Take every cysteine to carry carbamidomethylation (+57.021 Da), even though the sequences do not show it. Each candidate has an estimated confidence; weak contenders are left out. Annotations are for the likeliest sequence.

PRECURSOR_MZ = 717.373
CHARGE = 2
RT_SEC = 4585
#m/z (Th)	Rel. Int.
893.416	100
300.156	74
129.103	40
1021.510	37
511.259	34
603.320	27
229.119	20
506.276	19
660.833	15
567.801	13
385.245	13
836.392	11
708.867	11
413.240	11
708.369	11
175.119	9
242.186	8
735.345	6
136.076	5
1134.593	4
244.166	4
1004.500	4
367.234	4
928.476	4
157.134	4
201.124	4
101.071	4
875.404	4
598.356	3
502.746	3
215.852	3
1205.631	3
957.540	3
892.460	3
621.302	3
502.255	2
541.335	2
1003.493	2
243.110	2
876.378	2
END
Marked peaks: y1+ +R = 175.119, y4+ +SLM = 506.276, y5+ +D = 621.302, y6+ +N = 735.345, y7+ +T = 836.392, y8+ +G = 893.416, y9+ +K = 1021.510, y9++ = 511.259, y10+ +L = 1134.593, y10++ = 567.801, y11+ +A = 1205.631, y11++ = 603.320, y12++ +D = 660.833, b2+ +ID = 229.119, b3+ +A = 300.156, b4+ +L = 413.240, b5+ +K = 541.335, b6+ +G = 598.356, b9+ +TND = 928.476, y8-H2O+ = 875.404, y9-H2O+ = 1003.493, y9-H2O++ = 502.255, y9-NH3++ = 502.746, a2+ = 201.124, a4+ = 385.245, p-H2O++ = 708.369, p-NH3++ = 708.867, int LK = 242.186
First choice: IDALKGTNDSLMR
Probability correct: 99%
Other possibilities: none
Modifications: none; Monoisotopic mass: 1432.7344 Da; Explained intensity: 85%; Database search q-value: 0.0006; Organism: Mus musculus; Neutral mass: 1432.731 Da; Residues whose order the peaks leave open: S10-M12

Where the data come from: The biological material was derived from Mus musculus. Recorded for this sample: genotype: wild type; health: healthy. Proteins were proteolysed with trypsin. Instrument: Q Exactive HF-X; fragmentation: HCD.